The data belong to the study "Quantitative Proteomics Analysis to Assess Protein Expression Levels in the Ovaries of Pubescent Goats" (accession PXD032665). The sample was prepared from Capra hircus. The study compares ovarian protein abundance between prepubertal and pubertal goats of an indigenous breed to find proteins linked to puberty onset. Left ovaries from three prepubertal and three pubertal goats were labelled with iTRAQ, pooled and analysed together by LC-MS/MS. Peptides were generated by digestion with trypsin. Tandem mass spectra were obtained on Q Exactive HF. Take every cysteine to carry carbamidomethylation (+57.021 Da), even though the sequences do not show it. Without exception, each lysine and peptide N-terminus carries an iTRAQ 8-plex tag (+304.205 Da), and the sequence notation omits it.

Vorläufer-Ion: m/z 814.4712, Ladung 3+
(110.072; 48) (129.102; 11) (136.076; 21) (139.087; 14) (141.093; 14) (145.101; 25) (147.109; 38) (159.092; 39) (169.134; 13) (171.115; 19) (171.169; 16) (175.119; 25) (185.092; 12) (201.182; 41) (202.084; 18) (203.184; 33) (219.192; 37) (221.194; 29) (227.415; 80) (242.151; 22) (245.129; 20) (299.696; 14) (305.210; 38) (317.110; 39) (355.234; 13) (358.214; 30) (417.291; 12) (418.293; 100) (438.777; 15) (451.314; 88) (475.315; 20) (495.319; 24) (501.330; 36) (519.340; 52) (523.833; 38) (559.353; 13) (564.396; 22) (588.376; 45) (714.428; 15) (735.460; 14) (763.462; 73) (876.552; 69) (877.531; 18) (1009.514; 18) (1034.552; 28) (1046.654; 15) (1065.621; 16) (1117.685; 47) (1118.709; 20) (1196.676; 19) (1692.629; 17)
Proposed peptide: LTPFILGALIAM[Oxidation]YEHK (prob. 99%)
PTMs: oxidation on M12 | Molecular formula: C101[13C]14H185N25[15N]2O28S | Error: -3.9 ppm | Cleavages seen: 8 of 15 | Order not fixed by the main ion series: P3-F4, L6-G7, L9-E14
Interpreted peaks:
(110.072; 48)[imm(H)] (129.102; 11)[n/a] (136.076; 21)[imm(Y)] (139.087; 14)[n/a] (141.093; 14)[n/a] (145.101; 25)[n/a] (147.109; 38)[n/a] (159.092; 39)[n/a] (169.134; 13)[n/a] (171.115; 19)[n/a] (171.169; 16)[n/a] (175.119; 25)[n/a] (185.092; 12)[n/a] (201.182; 41)[n/a] (202.084; 18)[n/a] (203.184; 33)[n/a] (219.192; 37)[n/a] (221.194; 29)[n/a] (227.415; 80)[n/a] (242.151; 22)[n/a] (245.129; 20)[n/a] (299.696; 14)[n/a] (305.210; 38)[tag ion] (317.110; 39)[n/a] (355.234; 13)[int ILGA] (358.214; 30)[n/a] (417.291; 12)[n/a] (418.293; 100)[b1] (438.777; 15)[n/a] (451.314; 88)[y1] (475.315; 20)[n/a] (495.319; 24)[n/a] (501.330; 36)[b2-H2O] (519.340; 52)[b2] (523.833; 38)[n/a] (559.353; 13)[n/a] (564.396; 22)[n/a] (588.376; 45)[y2] (714.428; 15)[n/a] (735.460; 14)[n/a] (763.462; 73)[b4] (876.552; 69)[b5] (877.531; 18)[n/a] (1009.514; 18)[y5-H2O] (1034.552; 28)[y6-CH4SO] (1046.654; 15)[b7] (1065.621; 16)[n/a] (1117.685; 47)[b8] (1118.709; 20)[n/a] (1196.676; 19)[n/a] (1692.629; 17)[n/a]